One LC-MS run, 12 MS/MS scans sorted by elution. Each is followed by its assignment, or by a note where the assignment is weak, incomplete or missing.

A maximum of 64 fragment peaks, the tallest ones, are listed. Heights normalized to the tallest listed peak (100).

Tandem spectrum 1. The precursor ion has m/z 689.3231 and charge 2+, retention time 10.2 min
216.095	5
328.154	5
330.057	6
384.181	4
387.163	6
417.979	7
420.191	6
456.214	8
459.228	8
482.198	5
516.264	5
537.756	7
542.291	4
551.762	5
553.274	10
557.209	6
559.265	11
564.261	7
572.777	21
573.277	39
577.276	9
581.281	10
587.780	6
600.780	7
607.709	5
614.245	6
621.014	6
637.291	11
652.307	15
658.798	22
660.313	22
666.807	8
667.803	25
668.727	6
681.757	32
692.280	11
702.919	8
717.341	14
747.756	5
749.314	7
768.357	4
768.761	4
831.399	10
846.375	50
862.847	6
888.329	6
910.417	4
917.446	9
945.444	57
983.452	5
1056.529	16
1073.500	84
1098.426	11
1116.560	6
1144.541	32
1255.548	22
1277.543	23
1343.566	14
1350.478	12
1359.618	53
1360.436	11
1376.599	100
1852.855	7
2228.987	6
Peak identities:
559.265: b4
660.313: b5 +T
717.341: b6 +G
846.375: b7 +E
945.444: b8 +V
1073.500: b9 +Q
1144.541: b10 +A
572.777: b10^2
216.095: y2-18
637.291: y11-17^2
564.261: b10-17^2
917.446: a8
573.277: internal RWET
Best match: SRWETGEVQAQS
Assignment confidence: 0.99
Not ruled out: none close
Explained intensity: 38%
Protein match: Lymphocyte-specific protein 1 (LSP1, A0A0B8S055)
Protein positions: 279-290
Organism: Sus scrofa
Specificity: one end was not made by the enzyme

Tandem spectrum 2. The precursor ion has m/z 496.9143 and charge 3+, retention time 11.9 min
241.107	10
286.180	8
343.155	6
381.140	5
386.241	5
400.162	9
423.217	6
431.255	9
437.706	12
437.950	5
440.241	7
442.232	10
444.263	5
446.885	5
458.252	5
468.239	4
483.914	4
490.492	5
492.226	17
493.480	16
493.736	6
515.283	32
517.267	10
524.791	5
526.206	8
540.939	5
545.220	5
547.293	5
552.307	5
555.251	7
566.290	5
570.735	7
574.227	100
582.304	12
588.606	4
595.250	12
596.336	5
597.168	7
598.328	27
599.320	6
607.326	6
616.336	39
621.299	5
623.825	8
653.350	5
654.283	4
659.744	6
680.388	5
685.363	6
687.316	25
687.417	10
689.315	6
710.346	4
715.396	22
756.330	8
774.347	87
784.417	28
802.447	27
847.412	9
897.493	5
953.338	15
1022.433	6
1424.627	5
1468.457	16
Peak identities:
574.227: y5
687.316: y6 +L
774.347: y7 +S
515.283: b5
616.336: b6 +T
715.396: b7 +V
458.252: b9^2 +SL
710.346: y7-64
756.330: y7-18
621.299: y12-18^2
598.328: b6-18
784.417: b8-18
897.493: b9-18
653.350: b13-18^2
Best match: TKEGVTVSLPHSSM(+15.99)
Assignment confidence: 0.50
Not ruled out: TKEGVTVSLP(+15.99)HSSM [0.30]; TKEGVTVSLPH(+15.99)SSM [0.10]

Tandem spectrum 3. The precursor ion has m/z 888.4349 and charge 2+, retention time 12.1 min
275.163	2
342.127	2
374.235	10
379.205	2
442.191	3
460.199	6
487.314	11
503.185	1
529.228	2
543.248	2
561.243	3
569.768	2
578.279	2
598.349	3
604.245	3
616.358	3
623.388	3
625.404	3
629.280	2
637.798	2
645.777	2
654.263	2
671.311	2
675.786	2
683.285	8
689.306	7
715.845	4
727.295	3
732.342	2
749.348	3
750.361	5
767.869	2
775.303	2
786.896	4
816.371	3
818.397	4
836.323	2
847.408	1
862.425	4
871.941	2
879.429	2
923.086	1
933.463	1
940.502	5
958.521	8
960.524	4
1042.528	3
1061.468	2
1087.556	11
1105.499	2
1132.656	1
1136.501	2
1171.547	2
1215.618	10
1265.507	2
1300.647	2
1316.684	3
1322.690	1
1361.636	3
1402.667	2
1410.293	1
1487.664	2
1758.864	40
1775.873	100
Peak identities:
374.235: y3 +VQK
487.314: y4 +I
616.358: y5 +E
958.521: y8 +QDV
1087.556: y9 +E
1215.618: y10 +Q
1316.684: y11 +T
460.199: b5
561.243: b6 +T
689.306: b7 +Q
598.349: y5-18
940.502: y8-18
442.191: b5-18
543.248: b6-18
671.311: b7-18
879.429: prec-18^2
Best match: AATSETQEQDVEIVQK
Assignment confidence: 0.90
Not ruled out: none close
Explained intensity: 26%
Protein match: Interstitial collagenase (MMP1, P21692)
Protein positions: 21-36
Organism: Sus scrofa
Specificity: one end was not made by the enzyme

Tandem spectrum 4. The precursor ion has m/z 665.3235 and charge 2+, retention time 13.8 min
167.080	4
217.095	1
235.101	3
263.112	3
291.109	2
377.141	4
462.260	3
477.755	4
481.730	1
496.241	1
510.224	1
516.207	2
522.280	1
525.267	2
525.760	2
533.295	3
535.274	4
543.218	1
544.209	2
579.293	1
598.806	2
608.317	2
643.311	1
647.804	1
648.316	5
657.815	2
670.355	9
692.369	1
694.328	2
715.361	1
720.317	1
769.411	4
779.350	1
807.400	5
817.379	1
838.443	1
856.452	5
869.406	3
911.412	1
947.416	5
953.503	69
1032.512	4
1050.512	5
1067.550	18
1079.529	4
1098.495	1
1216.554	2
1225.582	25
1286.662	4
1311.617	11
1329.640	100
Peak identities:
462.260: y4
533.295: y5 +A
670.355: y6 +H
769.411: y7 +V
856.452: y8 +S
953.503: y9 +P
1067.550: y10 +N
377.141: b3 +DFN
838.443: y8-18
525.267: y10-18^2
598.806: y11-18^2
543.218: b5-18
544.209: b5-17
779.350: b7-18
1050.512: b10-18
525.760: b10-18^2
1329.640: prec
579.293: internal PSVHAS
Best match: DFNPSVHASLDK
Assignment confidence: 0.99
Not ruled out: none close
Explained intensity: 68%
Specificity: one end was not made by the enzyme

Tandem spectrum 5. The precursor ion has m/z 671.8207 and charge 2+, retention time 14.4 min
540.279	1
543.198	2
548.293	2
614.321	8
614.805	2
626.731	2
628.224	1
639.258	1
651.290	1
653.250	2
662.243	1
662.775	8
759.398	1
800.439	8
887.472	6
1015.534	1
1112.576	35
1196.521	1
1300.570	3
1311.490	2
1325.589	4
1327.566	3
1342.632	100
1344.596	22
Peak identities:
800.439: y6
887.472: y7 +S
1015.534: y8 +Q
1112.576: y9 +P
614.321: y10^2 +D
543.198: b5
1196.521: b10
548.293: y9-17^2
1342.632: prec
Best match: DDPQSPWDRVK
Assignment confidence: 0.99
Not ruled out: none close
Explained intensity: 75%
Specificity: one end was not made by the enzyme

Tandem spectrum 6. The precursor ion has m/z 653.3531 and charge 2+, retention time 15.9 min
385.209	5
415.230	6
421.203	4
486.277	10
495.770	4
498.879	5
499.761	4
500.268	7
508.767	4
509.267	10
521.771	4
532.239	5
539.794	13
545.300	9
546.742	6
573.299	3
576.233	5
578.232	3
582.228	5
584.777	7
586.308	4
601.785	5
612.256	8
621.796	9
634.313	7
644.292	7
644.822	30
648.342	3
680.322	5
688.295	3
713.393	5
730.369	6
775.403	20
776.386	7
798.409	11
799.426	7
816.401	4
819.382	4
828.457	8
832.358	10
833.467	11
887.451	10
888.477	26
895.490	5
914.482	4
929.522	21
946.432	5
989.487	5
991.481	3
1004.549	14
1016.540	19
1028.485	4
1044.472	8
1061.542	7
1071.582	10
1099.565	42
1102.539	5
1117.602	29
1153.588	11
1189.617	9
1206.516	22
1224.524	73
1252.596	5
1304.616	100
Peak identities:
1004.549: y9
775.403: b7
888.477: b8 +I
1016.540: b9 +Q
508.767: b9^2
1117.602: b10 +T
799.426: y7-17
385.209: b4-18
499.761: b9-18^2
500.268: b9-17^2
1099.565: b10-18
586.308: b11-17^2
Best match: STITSREIQTAV
Assignment confidence: 0.65
Not ruled out: none close

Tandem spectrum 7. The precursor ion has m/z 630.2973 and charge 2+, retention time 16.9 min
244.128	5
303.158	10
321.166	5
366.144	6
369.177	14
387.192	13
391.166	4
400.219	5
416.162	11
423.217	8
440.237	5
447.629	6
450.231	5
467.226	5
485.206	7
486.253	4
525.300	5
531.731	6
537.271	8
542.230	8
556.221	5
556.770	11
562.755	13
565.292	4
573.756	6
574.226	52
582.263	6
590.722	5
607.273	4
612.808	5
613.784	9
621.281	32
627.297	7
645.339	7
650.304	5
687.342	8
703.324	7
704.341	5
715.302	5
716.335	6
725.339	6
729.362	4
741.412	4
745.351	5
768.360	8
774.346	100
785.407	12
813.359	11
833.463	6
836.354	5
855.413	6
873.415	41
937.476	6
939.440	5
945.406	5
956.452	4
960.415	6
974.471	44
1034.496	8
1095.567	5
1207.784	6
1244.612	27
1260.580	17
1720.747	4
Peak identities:
574.226: y5
774.346: y7 +SL
873.415: y8 +V
974.471: y9 +T
537.271: y10^2 +V
387.192: b4
486.253: b5 +V
556.221: y5-18
855.413: y8-18
956.452: y9-18
556.770: y11-18^2
369.177: b4-18
Best match: EGVTVSLPHSSM(+15.99)
Assignment confidence: 0.60
Not ruled out: EGVTVSLP(+15.99)HSSM [0.20]; EGVTVSLPH(+15.99)SSM [0.05]

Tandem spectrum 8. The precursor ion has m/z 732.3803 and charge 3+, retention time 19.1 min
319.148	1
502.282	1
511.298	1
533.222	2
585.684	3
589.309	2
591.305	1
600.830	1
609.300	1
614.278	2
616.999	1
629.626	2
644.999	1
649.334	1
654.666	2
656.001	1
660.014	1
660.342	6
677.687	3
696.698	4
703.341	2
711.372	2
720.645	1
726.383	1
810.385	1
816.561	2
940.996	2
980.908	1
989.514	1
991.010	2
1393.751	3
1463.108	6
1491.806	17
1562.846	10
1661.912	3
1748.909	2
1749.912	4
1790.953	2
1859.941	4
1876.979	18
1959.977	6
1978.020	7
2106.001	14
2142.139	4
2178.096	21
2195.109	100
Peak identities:
511.298: y5
1491.806: y14
1562.846: y15 +A
1661.912: y16 +V
1790.953: y17 +E
533.222: b6
614.278: b7-18
1859.941: b19-18
Best match: SAASSEVAPPETDISKLPPAAR at M+1
Assignment confidence: 0.60
Not ruled out: none close

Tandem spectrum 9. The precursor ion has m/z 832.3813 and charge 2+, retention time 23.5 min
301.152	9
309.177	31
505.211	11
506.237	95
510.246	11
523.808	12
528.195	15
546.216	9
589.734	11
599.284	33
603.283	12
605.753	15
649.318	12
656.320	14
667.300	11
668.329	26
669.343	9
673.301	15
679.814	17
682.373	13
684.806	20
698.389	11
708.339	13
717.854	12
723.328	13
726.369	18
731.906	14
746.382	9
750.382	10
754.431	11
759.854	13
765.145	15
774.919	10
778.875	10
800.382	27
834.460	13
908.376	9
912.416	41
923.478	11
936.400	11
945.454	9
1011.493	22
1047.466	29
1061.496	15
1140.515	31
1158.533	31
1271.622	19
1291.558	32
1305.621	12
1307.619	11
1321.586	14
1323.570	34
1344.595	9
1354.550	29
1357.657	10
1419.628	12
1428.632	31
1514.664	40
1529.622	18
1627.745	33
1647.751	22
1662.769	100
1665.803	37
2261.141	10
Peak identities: -
Best match: no reliable match

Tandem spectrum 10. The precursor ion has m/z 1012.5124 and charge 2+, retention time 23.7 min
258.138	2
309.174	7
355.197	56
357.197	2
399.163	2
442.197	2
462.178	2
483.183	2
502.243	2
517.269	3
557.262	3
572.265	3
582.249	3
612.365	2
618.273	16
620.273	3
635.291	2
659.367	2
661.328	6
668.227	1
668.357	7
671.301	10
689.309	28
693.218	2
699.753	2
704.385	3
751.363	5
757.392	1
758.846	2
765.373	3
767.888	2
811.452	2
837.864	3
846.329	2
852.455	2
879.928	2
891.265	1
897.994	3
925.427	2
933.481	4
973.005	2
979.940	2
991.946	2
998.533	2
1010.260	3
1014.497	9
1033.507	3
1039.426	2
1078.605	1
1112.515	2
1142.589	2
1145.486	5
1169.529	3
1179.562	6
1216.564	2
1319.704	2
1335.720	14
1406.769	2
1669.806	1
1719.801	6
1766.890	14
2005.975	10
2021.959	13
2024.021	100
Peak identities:
355.197: y4
1335.720: y13
668.357: y13^2
1406.769: y14 +A
933.481: y19^2
618.273: b7
689.309: b8 +A
1669.806: b17
1766.890: b18 +P
659.367: y13-18^2
671.301: b8-18
2024.021: prec
Best match: SAASSDVAPPETDISKLPPAA
Assignment confidence: 0.65
Not ruled out: none close

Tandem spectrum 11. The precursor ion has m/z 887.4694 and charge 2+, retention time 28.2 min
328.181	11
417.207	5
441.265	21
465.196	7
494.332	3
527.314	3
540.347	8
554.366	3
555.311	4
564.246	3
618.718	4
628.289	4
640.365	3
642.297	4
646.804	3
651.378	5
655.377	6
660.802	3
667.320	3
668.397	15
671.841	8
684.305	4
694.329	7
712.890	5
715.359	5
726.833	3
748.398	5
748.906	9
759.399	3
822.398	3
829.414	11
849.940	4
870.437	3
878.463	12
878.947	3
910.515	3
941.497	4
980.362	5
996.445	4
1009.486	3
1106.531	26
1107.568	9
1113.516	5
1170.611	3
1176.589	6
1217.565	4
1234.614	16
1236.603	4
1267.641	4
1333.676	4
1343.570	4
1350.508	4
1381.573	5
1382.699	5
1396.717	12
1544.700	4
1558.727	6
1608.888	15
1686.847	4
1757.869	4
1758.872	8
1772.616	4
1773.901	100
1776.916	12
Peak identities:
1106.531: y10
668.397: b6
651.378: b6-17
878.463: prec-18^2
878.947: prec-17^2
Best match: NVILEVNEAVLTESMI
Assignment confidence: 0.50
Not ruled out: none close

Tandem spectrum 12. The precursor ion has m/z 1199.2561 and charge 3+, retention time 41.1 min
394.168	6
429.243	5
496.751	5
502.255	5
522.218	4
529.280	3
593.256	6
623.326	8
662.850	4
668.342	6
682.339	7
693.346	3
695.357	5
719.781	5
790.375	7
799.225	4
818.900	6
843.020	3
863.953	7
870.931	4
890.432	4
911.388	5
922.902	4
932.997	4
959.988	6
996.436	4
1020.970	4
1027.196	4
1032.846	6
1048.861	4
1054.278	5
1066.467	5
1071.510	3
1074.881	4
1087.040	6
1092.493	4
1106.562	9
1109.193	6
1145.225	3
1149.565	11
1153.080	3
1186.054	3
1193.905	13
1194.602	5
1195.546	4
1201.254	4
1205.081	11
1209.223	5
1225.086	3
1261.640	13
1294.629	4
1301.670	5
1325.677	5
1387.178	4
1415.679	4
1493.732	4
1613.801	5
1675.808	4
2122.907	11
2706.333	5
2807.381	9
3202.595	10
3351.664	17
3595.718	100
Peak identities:
394.168: y3 +M(+15.99)VE
522.218: y4 +Q
593.256: y5 +A
890.432: y8 +TPV
1301.670: y12
1195.546: b11
1294.629: b12 +V
2706.333: b25
2807.381: b26 +T
3202.595: b30
1493.732: b28-17^2
Best match: EEIPPADLSDQVPDTESETKILLQGTPVAQM(+15.99)VE
Assignment confidence: 0.90
Not ruled out: none close
Explained intensity: 13%
Specificity: one end was not made by the enzyme

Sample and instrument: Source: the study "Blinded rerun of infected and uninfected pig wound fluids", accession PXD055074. The biological source of the sample is Sus scrofa domesticus. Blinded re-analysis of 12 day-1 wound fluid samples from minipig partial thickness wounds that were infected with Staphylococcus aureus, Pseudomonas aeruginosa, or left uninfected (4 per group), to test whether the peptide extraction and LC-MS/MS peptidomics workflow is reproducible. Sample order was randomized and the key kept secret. Sample conditions: material: wound fluid from dressing; time: 24 hours post infection (day 1); extract: endogenous peptides (30 kDa filtrate). Digestion protease: trypsin. The instrument was timsTOF HT.